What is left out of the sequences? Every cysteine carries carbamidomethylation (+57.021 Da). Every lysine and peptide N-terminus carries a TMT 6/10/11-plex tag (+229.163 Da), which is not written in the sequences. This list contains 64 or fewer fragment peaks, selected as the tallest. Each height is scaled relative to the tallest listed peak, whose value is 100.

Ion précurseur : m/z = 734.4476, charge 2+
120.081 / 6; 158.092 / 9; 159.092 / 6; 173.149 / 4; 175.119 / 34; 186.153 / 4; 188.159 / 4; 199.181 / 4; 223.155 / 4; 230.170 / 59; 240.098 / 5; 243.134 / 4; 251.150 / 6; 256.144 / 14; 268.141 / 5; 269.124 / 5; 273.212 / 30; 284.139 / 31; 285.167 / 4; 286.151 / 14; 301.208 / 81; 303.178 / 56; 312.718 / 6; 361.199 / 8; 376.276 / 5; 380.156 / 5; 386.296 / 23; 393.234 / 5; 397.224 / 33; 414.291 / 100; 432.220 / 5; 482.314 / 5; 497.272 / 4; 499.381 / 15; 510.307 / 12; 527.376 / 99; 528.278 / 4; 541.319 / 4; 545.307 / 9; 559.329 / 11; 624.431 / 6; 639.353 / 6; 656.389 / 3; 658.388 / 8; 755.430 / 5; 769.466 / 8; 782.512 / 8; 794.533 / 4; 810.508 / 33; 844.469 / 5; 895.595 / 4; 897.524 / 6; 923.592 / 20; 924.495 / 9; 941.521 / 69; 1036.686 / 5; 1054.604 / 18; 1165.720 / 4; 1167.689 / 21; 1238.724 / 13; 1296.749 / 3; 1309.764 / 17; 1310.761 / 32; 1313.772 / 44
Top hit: ALLPWLLEQR, 99%
Chemical formula: C67[13C]4H115N16[15N]O16
Monoisotopic mass: 1466.8812 Da
Error: -0.4 ppm
Cleavages seen: 9 of 9
Protein match: tRNA (uracil-5-)-methyltransferase homolog A (TRMT2A, Q8IZ69)
Marked peaks: b_2+ = 414.291; b_3+ = 527.376; b_1+ = 301.208; y_7+ = 941.521; whole tag = 230.170; y_2+ = 303.178; y_1+ = 175.119; b_5+ = 810.508; int. LPW = 397.224; int. PW = 284.139; a_1+ = 273.212; a_2+ = 386.296; y_9+ = 1167.689; b_6+ = 923.592; y_8+ = 1054.604; a_3+ = 499.381; y_2-NH3+ = 286.151; int. PW-CO = 256.144; int. LLPW = 510.307; y_1-NH3+ = 158.092; y_7-NH3+ = 924.495; y_4+ = 545.307; a_5+ = 782.512; y_5+ = 658.388; imm W = 159.092; b_4+ = 624.431; int. PWLLE = 639.353; b_7+ = 1036.686; y_6+ = 844.469; y_3+ = 432.220; int. LE = 243.134; y_2-H2O+ = 285.167; b_8+ = 1165.720; y_4-NH3+ = 528.278; a_6+ = 895.595

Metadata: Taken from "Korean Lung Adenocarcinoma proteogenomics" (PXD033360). Source species: Homo sapiens. Sample conditions: material: lung tissue; clinical group: never-smoker lung adenocarcinoma without EGFR or ALK alteration; extract: tryptic peptides, high-pH reversed-phase fraction, global proteome; fraction: 6. Peptides were produced with trypsin as the protease. Which instrument and fragmentation? Q Exactive and HCD.